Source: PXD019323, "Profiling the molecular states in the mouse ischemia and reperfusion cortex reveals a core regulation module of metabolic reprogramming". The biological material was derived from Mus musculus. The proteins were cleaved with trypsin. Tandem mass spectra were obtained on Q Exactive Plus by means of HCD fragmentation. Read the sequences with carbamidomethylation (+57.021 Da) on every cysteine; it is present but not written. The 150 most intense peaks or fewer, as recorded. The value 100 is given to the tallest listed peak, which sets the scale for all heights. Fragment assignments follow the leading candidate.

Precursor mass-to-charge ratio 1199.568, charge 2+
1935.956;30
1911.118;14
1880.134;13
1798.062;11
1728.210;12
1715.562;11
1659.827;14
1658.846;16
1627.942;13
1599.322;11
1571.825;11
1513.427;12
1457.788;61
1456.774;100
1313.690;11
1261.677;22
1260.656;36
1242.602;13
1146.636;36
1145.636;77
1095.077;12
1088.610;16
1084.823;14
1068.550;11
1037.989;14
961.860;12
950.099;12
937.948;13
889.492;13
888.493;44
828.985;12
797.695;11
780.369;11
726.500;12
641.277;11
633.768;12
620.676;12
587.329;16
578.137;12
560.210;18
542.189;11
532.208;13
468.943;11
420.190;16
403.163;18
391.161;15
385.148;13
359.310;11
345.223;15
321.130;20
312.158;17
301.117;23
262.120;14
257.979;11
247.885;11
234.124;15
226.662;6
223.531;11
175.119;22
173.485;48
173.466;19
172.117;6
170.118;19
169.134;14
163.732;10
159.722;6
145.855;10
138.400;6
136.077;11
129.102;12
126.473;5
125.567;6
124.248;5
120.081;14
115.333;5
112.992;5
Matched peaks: 120.081 immonium F, 136.077 immonium Y, 175.119 y1, 301.117 b3, 312.158 int DPV, 345.223 y3, 391.161 int NFE, 560.210 b5-NH3, 587.329 y5, 888.493 y7, 889.492 y7 isotope, 1088.610 y9, 1145.636 y10, 1146.636 y10 isotope, 1260.656 y11, 1456.774 y13, 1457.788 y13 isotope, 1571.825 y14, 1658.846 y15
Proposed sequence: ADNFEYSDPVDGSISK[hydroxyisobutyryl]NQGLR
Match probability: 90%
Formula: C102H156N28O39
Intensity explained: 43%
Bond coverage: 11 of 20
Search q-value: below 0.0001
Source protein: Phosphoglucomutase-1 (Pgm1, Q9D0F9)
Organism: Mus musculus